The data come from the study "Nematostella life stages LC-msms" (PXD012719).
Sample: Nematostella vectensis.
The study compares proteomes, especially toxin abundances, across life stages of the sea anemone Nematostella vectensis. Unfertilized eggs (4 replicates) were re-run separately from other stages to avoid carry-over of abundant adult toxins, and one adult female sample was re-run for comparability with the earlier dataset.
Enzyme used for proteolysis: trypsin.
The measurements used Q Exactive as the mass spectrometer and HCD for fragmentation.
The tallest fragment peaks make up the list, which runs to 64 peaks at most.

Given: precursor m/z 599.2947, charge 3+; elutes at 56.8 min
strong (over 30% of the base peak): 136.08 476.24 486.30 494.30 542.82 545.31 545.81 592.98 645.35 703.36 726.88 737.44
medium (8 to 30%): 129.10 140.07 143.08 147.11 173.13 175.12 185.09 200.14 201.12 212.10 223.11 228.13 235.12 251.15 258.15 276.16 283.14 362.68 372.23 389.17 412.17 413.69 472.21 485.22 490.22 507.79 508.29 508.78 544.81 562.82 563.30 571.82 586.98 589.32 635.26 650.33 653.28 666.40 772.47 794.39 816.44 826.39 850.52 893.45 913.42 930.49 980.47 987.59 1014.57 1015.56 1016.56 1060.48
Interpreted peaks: y1 +K at 147.11; y2 +E at 276.16; y4 +AE at 476.24; y5 +I at 589.32; y6 +N at 703.36; y7 +L at 816.44; y8 +N at 930.49; b3 +[Carbamyl]-HHA at 389.17; b4 +T at 490.22; b5 +Y at 653.28; y1-18 at 129.10; y2-18 at 258.15; y10-18^2 at 563.30; b4-18 at 472.21; b5-18 at 635.26; imm. Y at 136.08
First choice: [Carbamyl]-HHATYVNNLNIAEEK
Certainty: favoured
Other candidates: none in contention